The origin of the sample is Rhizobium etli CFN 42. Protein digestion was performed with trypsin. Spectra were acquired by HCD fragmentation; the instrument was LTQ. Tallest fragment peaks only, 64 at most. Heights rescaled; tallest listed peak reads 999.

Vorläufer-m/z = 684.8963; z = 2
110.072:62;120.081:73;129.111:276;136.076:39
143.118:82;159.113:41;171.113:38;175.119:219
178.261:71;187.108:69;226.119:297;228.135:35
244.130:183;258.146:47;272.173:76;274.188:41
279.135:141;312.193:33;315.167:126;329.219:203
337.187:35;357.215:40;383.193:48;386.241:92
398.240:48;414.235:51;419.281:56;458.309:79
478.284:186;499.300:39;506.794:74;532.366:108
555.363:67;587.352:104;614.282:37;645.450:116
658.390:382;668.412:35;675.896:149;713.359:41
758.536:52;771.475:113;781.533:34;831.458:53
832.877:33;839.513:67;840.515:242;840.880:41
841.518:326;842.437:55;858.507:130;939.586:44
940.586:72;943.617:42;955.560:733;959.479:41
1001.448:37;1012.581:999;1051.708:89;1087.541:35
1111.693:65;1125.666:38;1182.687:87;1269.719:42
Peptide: VSGLGPSIAEAIVR
Estimated confidence: 0.99
Theoretical neutral mass: 1367.7773 Da
Precursor mass error: +0.6 ppm
Intensity explained: 63%
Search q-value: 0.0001
Taxon: Rhizobium etli
Matched peaks: y10 (1012.581); y9 (955.560); y6 (658.390); b3-H2O (226.119); y1 (175.119); a4 (329.219); y9++ (478.284); b3 (244.130); precursor-H2O++ (675.896); y8 (858.507); int SGLG (315.167); y7 (771.475); y5 (587.352); y7++ (386.241); y12 (1182.687); int GL-CO (143.118); y4 (458.309); y10++ (506.794); b2 (187.108); b5 (414.235); int SGL (258.146); y13 (1269.719); y2 (274.188); a2 (159.113); b4 (357.215); int GL (171.113); y11 (1125.666); int GLG (228.135)